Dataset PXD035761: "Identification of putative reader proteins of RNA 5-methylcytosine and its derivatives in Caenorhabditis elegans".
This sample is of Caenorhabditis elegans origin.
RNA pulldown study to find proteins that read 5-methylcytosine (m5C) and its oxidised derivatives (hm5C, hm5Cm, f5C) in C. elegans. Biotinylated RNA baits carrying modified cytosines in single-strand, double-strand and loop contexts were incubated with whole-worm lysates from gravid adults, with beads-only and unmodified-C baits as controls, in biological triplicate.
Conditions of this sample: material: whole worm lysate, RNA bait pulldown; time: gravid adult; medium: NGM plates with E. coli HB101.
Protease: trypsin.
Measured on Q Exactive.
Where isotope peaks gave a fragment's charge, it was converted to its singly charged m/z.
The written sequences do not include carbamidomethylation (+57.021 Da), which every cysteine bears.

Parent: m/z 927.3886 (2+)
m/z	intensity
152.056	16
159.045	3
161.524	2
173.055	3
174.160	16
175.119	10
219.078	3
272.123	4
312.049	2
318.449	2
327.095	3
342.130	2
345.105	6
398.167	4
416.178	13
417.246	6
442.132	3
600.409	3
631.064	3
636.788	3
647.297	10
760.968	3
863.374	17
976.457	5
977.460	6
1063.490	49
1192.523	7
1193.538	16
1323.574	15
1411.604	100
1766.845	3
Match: GDDGVSMESLTDDDIER (99%)
Elemental formula: C72H116N20O35S; Error: -0.3 ppm; Explained intensity: 40%; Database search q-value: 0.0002; Neutral mass: 1852.763 Da
Ions assigned:
152.056	16	unknown
159.045	3	unknown
161.524	2	unknown
173.055	3	b_2
174.160	16	unknown
175.119	10	y_1
219.078	3	unknown
272.123	4	DGV internal
312.049	2	unknown
318.449	2	unknown
327.095	3	b_4-H2O
342.130	2	unknown
345.105	6	b_4
398.167	4	unknown
416.178	13	unknown
417.246	6	y_3
442.132	3	unknown
600.409	3	unknown
631.064	3	unknown
636.788	3	unknown
647.297	10	y_5
760.968	3	unknown
863.374	17	y_7
976.457	5	y_8
977.460	6	unknown
1063.490	49	y_9
1192.523	7	y_10
1193.538	16	unknown
1323.574	15	y_11
1411.604	100	unknown
1766.845	3	unknown